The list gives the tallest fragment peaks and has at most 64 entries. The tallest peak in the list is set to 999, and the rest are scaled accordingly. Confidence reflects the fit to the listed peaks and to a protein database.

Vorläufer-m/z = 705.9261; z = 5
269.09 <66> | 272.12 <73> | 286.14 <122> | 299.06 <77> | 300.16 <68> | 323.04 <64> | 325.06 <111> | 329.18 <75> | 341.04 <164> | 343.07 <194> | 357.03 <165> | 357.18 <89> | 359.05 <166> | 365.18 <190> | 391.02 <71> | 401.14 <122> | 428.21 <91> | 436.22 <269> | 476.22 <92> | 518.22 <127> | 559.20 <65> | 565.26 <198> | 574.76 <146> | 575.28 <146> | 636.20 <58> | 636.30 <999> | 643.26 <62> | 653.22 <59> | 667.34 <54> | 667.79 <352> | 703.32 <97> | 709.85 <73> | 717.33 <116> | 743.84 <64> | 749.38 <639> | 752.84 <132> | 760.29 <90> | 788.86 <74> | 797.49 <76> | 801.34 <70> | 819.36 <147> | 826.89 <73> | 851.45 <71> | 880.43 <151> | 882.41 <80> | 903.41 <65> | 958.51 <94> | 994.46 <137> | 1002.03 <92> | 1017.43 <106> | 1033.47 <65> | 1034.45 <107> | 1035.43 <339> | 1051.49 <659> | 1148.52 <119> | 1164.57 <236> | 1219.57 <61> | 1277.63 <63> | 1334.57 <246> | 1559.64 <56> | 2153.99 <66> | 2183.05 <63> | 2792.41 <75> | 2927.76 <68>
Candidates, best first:
- MSKEVEDSELADVAAVSAGNNDEIGNMIAEAMSK: 0.99
Mods: none; Theoretical neutral mass: 3524.5957 Da; Mass error: -0.4 ppm; Share of listed intensity explained: 70%; Cleavages seen: 18 of 33; Source protein: Chaperonin 60 subunit beta 1, chloroplastic (CPN60B1, P21240); Residues: 189-222; Protein's organism: Arabidopsis thaliana; Stretches of unproven order: M1-E4, E6-D7, S8-E9, A15-E23, M32-K34
Fragment assignments: 272.12 = AEA internal | 286.14 = ADV internal | 300.16 = LAD internal | 329.18 = AAVS internal | 357.18 = ADVA internal | 365.18 = y3 | 401.14 = GNND internal | 436.22 = y4 | 476.22 = b4 | 518.22 = b9^2 | 565.26 = y5 | 574.76 = b10^2 | 575.28 = b5 | 636.30 = y6 | 667.79 = b12^2 | 717.33 = b13^2 | 743.84 = b14-18^2 | 749.38 = y7 | 752.84 = b14^2 | 801.34 = b7-18 | 819.36 = b7 | 880.43 = y8 | 994.46 = y9 | 1017.43 = b9-18 | 1033.47 = y10-18 | 1034.45 = y10-17 | 1035.43 = b9 | 1051.49 = y10 | 1148.52 = b10 | 1164.57 = y11 | 1219.57 = b11 | 1334.57 = b12

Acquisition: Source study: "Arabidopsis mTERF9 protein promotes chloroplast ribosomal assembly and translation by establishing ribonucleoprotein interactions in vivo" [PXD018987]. The sample derives from Arabidopsis thaliana. The proteins underwent trypsin digestion. What were the spectra measured on? Q Exactive.